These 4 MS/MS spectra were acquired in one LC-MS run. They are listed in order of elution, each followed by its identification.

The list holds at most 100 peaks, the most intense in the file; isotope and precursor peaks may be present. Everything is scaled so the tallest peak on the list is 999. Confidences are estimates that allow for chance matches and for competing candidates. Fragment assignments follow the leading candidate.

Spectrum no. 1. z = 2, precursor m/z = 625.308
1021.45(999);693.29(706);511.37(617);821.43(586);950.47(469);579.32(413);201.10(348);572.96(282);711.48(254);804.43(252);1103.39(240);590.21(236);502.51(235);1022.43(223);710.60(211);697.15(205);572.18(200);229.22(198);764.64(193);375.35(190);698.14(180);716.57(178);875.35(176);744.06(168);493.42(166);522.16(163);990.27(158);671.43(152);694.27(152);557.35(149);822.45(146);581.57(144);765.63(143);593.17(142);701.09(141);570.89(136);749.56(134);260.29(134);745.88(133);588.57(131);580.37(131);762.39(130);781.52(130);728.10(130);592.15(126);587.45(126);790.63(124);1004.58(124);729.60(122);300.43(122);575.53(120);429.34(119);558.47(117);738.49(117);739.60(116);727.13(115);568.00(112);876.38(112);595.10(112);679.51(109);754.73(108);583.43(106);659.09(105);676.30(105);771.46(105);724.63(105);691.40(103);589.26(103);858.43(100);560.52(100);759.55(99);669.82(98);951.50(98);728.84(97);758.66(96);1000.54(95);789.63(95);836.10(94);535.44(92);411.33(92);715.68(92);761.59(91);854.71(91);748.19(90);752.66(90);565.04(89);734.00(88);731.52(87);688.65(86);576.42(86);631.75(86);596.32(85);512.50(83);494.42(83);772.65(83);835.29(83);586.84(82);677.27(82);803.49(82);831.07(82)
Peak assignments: 201.10 [a2], 229.22 [b2], 260.29 [y2], 375.35 [y3], 411.33 [b4-H2O or y7²⁺], 429.34 [b4], 511.37 [y9²⁺], 522.16 [y4], 557.35 [b5], 579.32 [y5], 580.37 [y5+i], 671.43 [b6], 693.29 [y6], 694.27 [y6+i], 821.43 [y7], 822.45 [y7+i], 875.35 [b8], 876.38 [b8+i], 950.47 [y8], 951.50 [y8+i], 1021.45 [y9], 1022.43 [y9+i], 1103.39 [b10]
Match: DIAEQNGFDIK (secure, 99%)
Elemental formula: C54H84N14O20; From protein: Beta-ureidopropionase (pyd3, Q6NP10); Stretches of unproven order: D1-I2

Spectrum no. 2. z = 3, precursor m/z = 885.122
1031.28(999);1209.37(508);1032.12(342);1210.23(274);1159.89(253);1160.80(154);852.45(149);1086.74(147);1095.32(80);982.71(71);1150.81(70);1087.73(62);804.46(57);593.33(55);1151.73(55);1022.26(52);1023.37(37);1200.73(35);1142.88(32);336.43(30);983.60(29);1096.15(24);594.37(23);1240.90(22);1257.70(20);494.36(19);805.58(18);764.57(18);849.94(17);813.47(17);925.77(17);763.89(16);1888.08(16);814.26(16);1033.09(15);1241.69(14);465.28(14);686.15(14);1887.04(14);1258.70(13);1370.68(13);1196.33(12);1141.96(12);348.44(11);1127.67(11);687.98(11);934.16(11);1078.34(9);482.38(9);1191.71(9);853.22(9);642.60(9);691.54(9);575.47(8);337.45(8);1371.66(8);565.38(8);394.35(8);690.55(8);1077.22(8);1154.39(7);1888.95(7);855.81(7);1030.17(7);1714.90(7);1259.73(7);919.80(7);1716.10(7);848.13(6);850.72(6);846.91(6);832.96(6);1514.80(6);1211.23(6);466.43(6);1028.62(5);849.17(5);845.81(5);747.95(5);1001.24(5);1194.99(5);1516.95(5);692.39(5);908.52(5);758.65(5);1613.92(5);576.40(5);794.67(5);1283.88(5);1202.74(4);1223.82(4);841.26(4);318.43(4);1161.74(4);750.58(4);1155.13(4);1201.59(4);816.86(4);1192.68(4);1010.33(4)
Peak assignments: 336.43 [b3], 593.33 [b5], 594.37 [b5+i], 804.46 [y7], 805.58 [y7+i], 852.45 [y22³⁺], 1022.26 [y18-H2O²⁺], 1031.28 [y18²⁺], 1095.32 [y19²⁺], 1150.81 [y20-H2O²⁺], 1159.89 [y20²⁺], 1209.37 [y21²⁺]
Match: VHVEQPPQIVRPPWADLTNEGDR (secure, 99%)
Elemental formula: C117H181N35O36; From protein: Interference hedgehog (ihog, Q9VM64); Stretches of unproven order: P6-D16, L17-R23

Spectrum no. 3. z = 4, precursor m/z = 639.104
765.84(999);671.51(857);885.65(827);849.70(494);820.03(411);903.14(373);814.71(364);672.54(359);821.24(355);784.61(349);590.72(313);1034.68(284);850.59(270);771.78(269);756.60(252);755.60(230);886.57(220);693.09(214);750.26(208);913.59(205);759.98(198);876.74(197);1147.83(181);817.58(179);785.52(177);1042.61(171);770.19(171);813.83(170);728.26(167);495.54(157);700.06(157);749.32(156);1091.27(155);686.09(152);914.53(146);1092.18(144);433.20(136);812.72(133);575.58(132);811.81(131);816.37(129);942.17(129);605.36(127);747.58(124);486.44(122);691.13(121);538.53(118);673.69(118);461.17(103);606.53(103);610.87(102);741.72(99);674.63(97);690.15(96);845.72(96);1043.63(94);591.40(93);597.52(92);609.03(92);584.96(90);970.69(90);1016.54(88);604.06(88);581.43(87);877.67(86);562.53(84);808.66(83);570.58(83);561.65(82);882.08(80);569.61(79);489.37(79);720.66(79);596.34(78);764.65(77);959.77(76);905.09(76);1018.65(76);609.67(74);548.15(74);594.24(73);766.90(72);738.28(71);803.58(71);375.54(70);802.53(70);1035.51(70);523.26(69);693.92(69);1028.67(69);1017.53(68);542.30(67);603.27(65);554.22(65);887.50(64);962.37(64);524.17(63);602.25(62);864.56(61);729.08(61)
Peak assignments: 486.44 [y4], 590.72 [b14³⁺], 671.51 [y6], 672.54 [y6+i], 700.06 [b11²⁺], 756.60 [b12²⁺], 784.61 [y7], 785.52 [y7+i], 845.72 [y14²⁺], 864.56 [b7], 885.65 [b14²⁺], 903.14 [y15²⁺], 913.59 [y8], 914.53 [y8+i], 942.17 [b15²⁺], 959.77 [y16²⁺], 970.69 [b16²⁺], 1034.68 [b17²⁺], 1042.61 [y9], 1043.63 [y9+i], 1091.27 [b18²⁺], 1147.83 [b19²⁺ or y19-H2O²⁺]
Match: LKQEHIDNEKYIEELGQLLIK (secure, 99%)
Elemental formula: C115H189N29O36; From protein: Apolipophorins (apolpp, Q9V496); Stretches of unproven order: L1-H5, N8-Y11, L19-K21

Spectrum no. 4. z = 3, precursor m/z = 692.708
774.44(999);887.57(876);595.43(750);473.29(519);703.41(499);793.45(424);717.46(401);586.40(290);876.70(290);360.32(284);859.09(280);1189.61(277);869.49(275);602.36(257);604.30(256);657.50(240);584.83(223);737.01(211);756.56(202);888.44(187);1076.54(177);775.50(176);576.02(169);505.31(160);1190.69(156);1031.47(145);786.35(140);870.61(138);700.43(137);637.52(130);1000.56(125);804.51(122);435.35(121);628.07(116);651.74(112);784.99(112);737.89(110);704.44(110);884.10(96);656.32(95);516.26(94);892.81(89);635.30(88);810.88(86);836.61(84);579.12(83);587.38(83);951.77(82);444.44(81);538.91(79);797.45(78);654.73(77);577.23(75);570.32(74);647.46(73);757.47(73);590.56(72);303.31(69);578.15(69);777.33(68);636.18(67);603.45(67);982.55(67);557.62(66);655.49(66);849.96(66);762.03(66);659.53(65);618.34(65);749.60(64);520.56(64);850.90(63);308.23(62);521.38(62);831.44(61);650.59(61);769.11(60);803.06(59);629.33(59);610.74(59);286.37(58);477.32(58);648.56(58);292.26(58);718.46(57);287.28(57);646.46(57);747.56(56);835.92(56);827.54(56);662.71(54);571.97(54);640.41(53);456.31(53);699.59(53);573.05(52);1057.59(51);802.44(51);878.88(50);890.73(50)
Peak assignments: 292.26 [b2], 360.32 [y3], 456.31 [y4-NH3], 473.29 [y4], 505.31 [b4], 538.91 [b10²⁺], 595.43 [b11²⁺], 602.36 [y5], 603.45 [y5+i], 604.30 [b5], 628.07 [y12-H2O²⁺], 700.43 [b6-NH3], 703.41 [y6], 704.44 [y6+i], 717.46 [b6], 718.46 [b6+i], 737.01 [y14²⁺], 774.44 [y7], 775.50 [y7+i], 786.35 [y15²⁺ or b7-H2O], 793.45 [b15-H2O²⁺], 802.44 [b15²⁺], 804.51 [b7], 859.09 [b16²⁺], 869.49 [y8-H2O], 870.61 [y8-H2O+i], 887.57 [y8], 951.77 [b18²⁺], 1000.56 [y9], 1076.54 [b10], 1189.61 [b11], 1190.69 [b11+i]
Match: YQNVVISTGNIIATELGQR (secure, 99%)
Elemental formula: C90H150N26O30; From protein: GCS light chain (Gclm, Q9VCW6); Stretches of unproven order: Y1-Q2, N3-V4, T8-N10, G17-Q18

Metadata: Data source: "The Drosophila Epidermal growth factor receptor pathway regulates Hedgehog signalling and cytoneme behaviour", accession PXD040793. Biological source: Drosophila melanogaster. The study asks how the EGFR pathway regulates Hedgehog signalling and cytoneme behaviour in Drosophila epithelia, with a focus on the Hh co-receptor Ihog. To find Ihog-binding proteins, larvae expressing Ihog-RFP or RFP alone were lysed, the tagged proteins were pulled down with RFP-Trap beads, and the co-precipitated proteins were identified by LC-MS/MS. Experimental condition: material: whole larvae; genotype: act-Gal4, Gal80ts > UAS-Ihog-RFP; treatment: RFP-Trap pull-down of Ihog-RFP; time: 18 h transgene expression; extract: RFP-Trap immunoprecipitate. The digest was prepared with trypsin. Acquisition: CID on LTQ Orbitrap Velos. Fragment m/z values are accurate only to about 0.5.